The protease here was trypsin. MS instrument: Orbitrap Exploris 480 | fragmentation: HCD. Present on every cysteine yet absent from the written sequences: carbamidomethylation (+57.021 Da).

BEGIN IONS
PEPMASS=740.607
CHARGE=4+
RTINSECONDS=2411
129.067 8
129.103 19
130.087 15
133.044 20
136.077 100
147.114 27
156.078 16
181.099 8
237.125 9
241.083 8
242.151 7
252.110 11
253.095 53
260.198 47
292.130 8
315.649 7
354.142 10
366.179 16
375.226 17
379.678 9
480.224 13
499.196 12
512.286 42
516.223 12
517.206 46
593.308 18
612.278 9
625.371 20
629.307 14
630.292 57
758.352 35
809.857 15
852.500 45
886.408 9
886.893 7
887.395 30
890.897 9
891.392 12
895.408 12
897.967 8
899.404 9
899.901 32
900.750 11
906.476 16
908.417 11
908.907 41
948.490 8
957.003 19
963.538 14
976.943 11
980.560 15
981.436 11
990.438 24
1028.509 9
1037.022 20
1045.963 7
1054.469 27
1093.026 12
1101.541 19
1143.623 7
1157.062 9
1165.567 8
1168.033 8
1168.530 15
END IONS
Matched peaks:
147.114 → y_1+
260.198 → y_2+
375.226 → y_3+
512.286 → y_4+
625.371 → y_5+
852.500 → y_7+
980.560 → y_8+
1143.623 → y_9+
906.476 → y_15++
957.003 → y_16++
1037.022 → y_17++
1101.541 → y_18++
1165.567 → y_19++
253.095 → b_2+
354.142 → b_3+
517.206 → b_4+
630.292 → b_5+
315.649 → b_5++
758.352 → b_6+
379.678 → b_6++
887.395 → b_7+
809.857 → b_13++
908.907 → b_15++
990.438 → b_16++
1054.469 → b_17++
1168.033 → b_19++
900.750 → b_22+++
129.103 → y_1-H2O+
130.087 → y_1-NH3+
963.538 → y_8-NH3+
897.967 → y_15-NH3++
948.490 → y_16-NH3++
1028.509 → y_17-NH3++
1093.026 → y_18-NH3++
1157.062 → y_19-NH3++
499.196 → b_4-H2O+
612.278 → b_5-H2O+
899.901 → b_15-H2O++
981.436 → b_16-H2O++
1045.963 → b_17-NH3++
242.151 → LQ internal
292.130 → YQ internal
366.179 → IHD internal
480.224 → NIHD internal
133.044 → immonium C(cam)
136.077 → immonium Y
1168.530 → b_19++ iso1
Match: HN[+0.9840]TYLQECTGQREPTYQLNIHDIK
Conf.: high
Runners-up: none
Mods: deamidation on N2
Elemental formula: C127H195N37O43S
Cleavages seen: 17 of 23
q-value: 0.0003
Order not shown by the fragments: H1-N2, G10-E13, P14-T15, L18-N19